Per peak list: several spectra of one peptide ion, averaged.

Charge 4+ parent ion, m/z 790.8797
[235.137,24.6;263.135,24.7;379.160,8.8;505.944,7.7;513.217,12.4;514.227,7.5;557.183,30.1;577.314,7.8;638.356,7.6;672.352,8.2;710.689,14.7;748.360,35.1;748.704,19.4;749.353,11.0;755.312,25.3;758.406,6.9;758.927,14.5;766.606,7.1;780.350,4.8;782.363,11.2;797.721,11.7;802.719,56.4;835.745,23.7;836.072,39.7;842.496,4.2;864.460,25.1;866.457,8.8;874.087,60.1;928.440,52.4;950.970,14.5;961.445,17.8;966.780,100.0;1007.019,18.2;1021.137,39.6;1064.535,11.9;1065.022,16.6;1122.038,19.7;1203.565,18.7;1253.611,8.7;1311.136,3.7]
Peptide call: VYDYDVYN(+0.98)DLGDPDKNPAHQRPVLGGNK
Probability correct: 0.70
Alternatives: VYDYDVYNDLGDPDKNPAHQRPVLGGN(+0.98)K (prob. 0.10); VYDYDVYNDLGDPDKN(+0.98)PAHQRPVLGGNK (prob. 0.05); none of these (prob. 0.15)
These differ only in where the modification sits.
Fragment ions (top candidate):
758.406 → y14++
505.944 → y14+++
864.460 → y16++
1007.019 → y19++
1064.535 → y20++
1122.038 → y21++
748.360 → y21+++
1203.565 → y22++
802.719 → y22+++
835.745 → y23+++
874.087 → y24+++
928.440 → y25+++
966.780 → y26+++
1021.137 → y27+++
263.135 → b2
755.312 → b6
235.137 → a2
557.183 → int. YDYD
748.704 → y21+++ M+1
836.072 → y23+++ M+1
1065.022 → y20++ M+1

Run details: The sample was prepared from Zea mays. Fragmentation = CID.